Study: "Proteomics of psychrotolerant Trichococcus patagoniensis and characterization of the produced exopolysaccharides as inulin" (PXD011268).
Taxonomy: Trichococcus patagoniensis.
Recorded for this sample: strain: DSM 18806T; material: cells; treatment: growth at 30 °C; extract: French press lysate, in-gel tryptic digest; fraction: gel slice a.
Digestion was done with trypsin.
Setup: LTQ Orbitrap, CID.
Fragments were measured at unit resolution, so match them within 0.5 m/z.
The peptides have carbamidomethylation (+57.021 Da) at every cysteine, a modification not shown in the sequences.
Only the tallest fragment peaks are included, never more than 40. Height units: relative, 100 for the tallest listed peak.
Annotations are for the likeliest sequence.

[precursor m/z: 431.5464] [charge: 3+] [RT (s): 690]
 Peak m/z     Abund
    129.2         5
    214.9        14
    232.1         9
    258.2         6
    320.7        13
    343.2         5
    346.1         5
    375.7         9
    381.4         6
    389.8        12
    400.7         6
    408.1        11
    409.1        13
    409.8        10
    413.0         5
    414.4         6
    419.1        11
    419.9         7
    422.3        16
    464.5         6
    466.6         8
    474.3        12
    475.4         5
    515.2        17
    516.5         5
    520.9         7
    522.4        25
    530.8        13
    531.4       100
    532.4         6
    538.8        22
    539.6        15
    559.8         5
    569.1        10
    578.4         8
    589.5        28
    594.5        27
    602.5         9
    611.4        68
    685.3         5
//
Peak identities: 409.1 [y7++], 466.6 [y8++], 531.4 [y9++], 611.4 [y10++], 408.1 [y10+++], 232.1 [b2], 602.5 [y10-H2O++], 343.2 [b3-H2O]
Best hit: ACEDATKELQK, 0.90
Formula: C52H89N15O21S | Monoisotopic mass: 1291.6078 Da | Matched intensity: 39% | Bond coverage: 4 of 10 | Source protein: Nuclease SbcCD subunit C (C8U37_1232, A0A2T5IBM3) | Residues: 391-401 | Precursor neutral mass: 1291.617 Da